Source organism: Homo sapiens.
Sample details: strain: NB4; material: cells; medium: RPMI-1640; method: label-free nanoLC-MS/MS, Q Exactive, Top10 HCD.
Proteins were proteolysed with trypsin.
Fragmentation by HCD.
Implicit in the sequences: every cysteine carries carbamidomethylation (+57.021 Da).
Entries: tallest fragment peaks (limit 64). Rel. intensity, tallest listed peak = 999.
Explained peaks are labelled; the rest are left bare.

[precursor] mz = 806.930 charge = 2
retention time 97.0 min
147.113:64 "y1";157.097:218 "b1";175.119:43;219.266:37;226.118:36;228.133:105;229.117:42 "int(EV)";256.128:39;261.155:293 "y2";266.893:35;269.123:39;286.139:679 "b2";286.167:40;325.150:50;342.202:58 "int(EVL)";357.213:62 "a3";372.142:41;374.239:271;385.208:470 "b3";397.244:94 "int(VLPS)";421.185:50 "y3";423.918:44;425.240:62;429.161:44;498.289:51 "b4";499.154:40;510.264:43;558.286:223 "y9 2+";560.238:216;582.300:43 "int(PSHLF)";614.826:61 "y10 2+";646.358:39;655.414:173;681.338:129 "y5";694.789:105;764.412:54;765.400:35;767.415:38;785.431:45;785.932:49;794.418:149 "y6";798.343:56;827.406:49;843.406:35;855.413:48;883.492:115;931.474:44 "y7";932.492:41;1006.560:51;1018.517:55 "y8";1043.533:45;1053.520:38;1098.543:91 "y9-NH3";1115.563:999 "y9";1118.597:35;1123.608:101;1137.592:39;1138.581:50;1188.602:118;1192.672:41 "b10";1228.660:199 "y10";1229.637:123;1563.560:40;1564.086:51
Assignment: [+43.0058]-IEVLPSHLFLCNK [high, 99%]
Molecular formula: C73H117N19O20S
Intensity explained: 60%
Backbone bonds with an ion: 11 of 12
Protein match: Volume-regulated anion channel subunit LRRC8C (LRRC8C, Q8TDW0)
Taxon: Homo sapiens
Measured neutral mass: 1611.845 Da
Order not fixed by the main ion series: F9-L10